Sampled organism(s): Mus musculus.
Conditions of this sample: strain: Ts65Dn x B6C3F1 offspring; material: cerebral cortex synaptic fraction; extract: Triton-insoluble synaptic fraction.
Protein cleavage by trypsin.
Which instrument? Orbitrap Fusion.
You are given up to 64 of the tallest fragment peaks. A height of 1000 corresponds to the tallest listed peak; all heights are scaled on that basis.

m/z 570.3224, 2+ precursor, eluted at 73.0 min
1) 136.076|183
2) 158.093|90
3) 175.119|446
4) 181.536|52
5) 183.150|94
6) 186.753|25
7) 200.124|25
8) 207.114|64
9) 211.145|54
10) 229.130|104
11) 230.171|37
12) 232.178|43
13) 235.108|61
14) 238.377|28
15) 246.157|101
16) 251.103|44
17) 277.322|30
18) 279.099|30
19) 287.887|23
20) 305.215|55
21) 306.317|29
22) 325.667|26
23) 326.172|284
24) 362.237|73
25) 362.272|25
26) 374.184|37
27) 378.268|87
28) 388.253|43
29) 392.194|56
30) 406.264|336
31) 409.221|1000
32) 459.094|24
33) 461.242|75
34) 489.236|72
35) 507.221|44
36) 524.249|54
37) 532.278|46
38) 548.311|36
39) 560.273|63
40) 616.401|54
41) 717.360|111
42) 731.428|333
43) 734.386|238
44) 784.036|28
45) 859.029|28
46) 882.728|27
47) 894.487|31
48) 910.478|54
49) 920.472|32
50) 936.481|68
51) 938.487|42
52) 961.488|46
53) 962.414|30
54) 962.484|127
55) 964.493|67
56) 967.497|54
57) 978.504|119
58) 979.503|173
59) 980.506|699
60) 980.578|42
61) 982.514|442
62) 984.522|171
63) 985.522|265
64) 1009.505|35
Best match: (+304.21)-TPIDYAR, 80% or (+304.21)-TPLDYAR, 15%
These differ only by I and L, which have the same mass.
Annotated peaks, assuming the first:
136.076  imm Y
158.093  y1-NH3
175.119  y1
183.150  int. PI-CO
207.114  int. YA-CO
211.145  int. PI
229.130  y2-NH3
235.108  int. YA
246.157  y2
251.103  int. DY-CO
279.099  int. DY
305.215  cleaved tag
326.172  int. PID
378.268  a1
392.194  y3-NH3
406.264  b1
409.221  y3
489.236  int. PIDY
507.221  y4-NH3
524.249  y4
560.273  int. PIDYA
616.401  b3
717.360  y6-NH3
731.428  b4
734.386  y6
894.487  b5